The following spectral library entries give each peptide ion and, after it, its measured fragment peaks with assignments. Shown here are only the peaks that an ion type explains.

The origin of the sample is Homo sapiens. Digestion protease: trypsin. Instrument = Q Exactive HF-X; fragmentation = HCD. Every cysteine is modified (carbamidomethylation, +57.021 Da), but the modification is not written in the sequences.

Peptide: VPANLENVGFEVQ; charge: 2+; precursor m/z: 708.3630
<peaks>
    101.07:4 [immonium Q]
    102.06:7 [immonium E]
    120.08:37 [immonium F]
    130.05:45 [y1-NH3]
    147.08:100 [y1]
    177.10:6 [internal GF-CO]
    205.10:9 [internal GF]
    228.13:6 [y2-H2O]
    229.12:7 [y2-NH3]
    246.14:38 [y2]
    277.12:8 [internal FE]
    283.14:6 [internal PAN]
    334.14:9 [internal GFE]
    357.18:5 [y3-H2O]
    396.23:8 [internal PANL]
    495.29:5 [b5]
    525.26:10 [internal PANLE]
    624.34:6 [b6]
    639.31:6 [internal PANLEN]
    721.35:10 [b7-NH3]
    738.38:28 [b7]
    820.42:6 [b8-NH3]
    837.45:15 [b8]
    877.44:7 [b9-NH3]
    894.47:28 [b9]
    1041.54:10 [b10]
    1170.59:17 [b11]
</peaks>
Confidence: 98%